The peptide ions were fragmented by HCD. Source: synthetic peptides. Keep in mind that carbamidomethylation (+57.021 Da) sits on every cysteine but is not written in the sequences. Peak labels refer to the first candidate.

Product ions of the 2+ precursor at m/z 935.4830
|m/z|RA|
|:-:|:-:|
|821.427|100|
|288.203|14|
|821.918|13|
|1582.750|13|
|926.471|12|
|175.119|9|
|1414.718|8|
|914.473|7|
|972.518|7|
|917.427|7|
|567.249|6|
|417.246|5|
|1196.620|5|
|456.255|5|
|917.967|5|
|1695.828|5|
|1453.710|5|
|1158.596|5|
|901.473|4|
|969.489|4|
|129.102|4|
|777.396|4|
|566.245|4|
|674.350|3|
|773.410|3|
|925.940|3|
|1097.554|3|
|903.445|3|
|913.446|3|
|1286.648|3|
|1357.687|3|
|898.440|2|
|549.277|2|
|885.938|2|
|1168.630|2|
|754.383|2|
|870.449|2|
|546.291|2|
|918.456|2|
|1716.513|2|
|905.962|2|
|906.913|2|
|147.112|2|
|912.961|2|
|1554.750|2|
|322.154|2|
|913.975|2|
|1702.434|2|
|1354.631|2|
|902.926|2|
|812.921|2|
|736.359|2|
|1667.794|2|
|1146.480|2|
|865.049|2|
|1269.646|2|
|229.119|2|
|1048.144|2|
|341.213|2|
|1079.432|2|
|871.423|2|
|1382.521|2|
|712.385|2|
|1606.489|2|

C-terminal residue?
Arginine, R.

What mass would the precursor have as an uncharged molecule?
The expression (m/z − 1.00728) × 2 evaluates to 1868.951 Da.

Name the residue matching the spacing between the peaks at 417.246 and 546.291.
The peaks are 129.045 apart, matching glutamate (E) with residue mass 129.043.

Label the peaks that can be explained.
175.119 [y1+], 229.119 [b2+], 288.203 [y2+], 417.246 [y3+], 456.255 [b4+], 546.291 [y4+], 549.277 [b10++], 674.350 [y5+], 712.385 [b7+], 773.410 [y6+], 777.396 [y13-NH3++], 812.921 [y14-NH3++], 821.427 [y14++], 885.938 [y15++], 898.440 [b8+], 901.473 [y7+], 926.471 [p-H2O++], 969.489 [b9+], 972.518 [y8+], 1097.554 [b10+], 1158.596 [y9+], 1196.620 [b11+], 1269.646 [y10-NH3+], 1286.648 [y10+], 1357.687 [y11+], 1414.718 [y12+], 1453.710 [b13+], 1582.750 [b14+], 1695.828 [b15+]

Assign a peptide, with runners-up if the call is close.
VEARGAQWAQVQEELR
Assignment confidence: confident, 99%

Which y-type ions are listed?
y1, y2, y3, y4, y5, y6, y7, y8, y9, y10, y11, y12, y14 and y15.

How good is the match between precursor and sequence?
The calculated m/z is 935.4819, so the error is +1.1 ppm.

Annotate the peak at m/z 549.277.
Peak m/z 549.277 -> b10++: the first 10 residues (VEARGAQWAQ), charge 2+.